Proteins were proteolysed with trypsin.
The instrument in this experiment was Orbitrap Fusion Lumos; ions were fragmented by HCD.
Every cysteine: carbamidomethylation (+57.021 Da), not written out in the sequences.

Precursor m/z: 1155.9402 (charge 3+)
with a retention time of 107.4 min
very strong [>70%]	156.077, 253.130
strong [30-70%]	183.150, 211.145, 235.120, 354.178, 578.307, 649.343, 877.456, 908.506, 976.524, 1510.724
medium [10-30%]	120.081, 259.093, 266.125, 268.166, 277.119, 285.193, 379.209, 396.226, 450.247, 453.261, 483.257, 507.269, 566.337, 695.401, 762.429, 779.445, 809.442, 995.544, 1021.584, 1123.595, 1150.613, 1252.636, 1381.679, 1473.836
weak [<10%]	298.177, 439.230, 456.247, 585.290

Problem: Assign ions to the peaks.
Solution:
253.130  y2
156.077  y1
976.524  b11
877.456  b10
649.343  b8
354.178  y3
235.120  y2-H2O
578.307  b7
183.150  internal PL-CO
1510.724  b15
211.145  internal PL
762.429  b9
450.247  b5
266.125  b3
396.226  internal PLGQ
566.337  y5
379.209  b4
1123.595  b12
483.257  internal PLGQS
1473.836  y13
1381.679  b14
507.269  b6
277.119  internal FE
120.081  F immonium
1252.636  b13
259.093  internal EE
268.166  internal PLG
695.401  internal PLLELE
779.445  y7
1150.613  y10
439.230  b10++
298.177  internal SPL
456.247  internal LENV

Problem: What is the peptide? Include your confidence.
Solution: AGHLAGAALDVFEEEPLGQSPLLELENVIVTPH
Confidence in the match: firm, 99%

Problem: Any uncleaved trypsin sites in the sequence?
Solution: No missed cleavages.

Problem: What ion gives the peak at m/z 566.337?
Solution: m/z: 566.337 | Ion: y5 | Description: the last 5 residues (IVTPH), charge 1+